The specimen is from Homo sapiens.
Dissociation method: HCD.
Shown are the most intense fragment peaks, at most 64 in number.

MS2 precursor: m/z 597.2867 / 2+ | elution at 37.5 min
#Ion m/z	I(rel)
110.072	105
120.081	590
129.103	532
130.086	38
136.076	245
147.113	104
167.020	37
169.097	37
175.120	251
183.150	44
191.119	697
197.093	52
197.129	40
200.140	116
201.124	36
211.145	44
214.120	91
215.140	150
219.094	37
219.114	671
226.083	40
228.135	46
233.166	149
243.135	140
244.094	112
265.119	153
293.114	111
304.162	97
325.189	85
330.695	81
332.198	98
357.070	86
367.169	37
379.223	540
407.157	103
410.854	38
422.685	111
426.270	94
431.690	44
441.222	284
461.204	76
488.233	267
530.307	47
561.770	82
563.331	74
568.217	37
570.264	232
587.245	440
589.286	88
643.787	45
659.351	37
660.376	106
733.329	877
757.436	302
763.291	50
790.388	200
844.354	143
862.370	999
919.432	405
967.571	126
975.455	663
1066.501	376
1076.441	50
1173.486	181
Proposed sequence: AFIEYEHER
Match confidence: 99%
PTMs: none
Elemental formula: C54H76N14O17
Explained intensity: 57%
Bonds covered: 8 of 8
Taxon: Homo sapiens
Observed mass: 1192.559 Da
Identified fragments:
y1	175.120
y2	304.162
y3	441.222
y4	570.264
y5	733.329
y5^2+	367.169
y6	862.370
y6^2+	431.690
y7	975.455
y7^2+	488.233
y8^2+	561.770
b2	219.114
b3	332.198
y6-H2O	844.354
y6-H2O^2+	422.685
a2	191.119
internal IE-CO	215.140
internal IE	243.135
internal EY-CO	265.119
internal EY	293.114
imm H	110.072
imm F	120.081
imm Y	136.076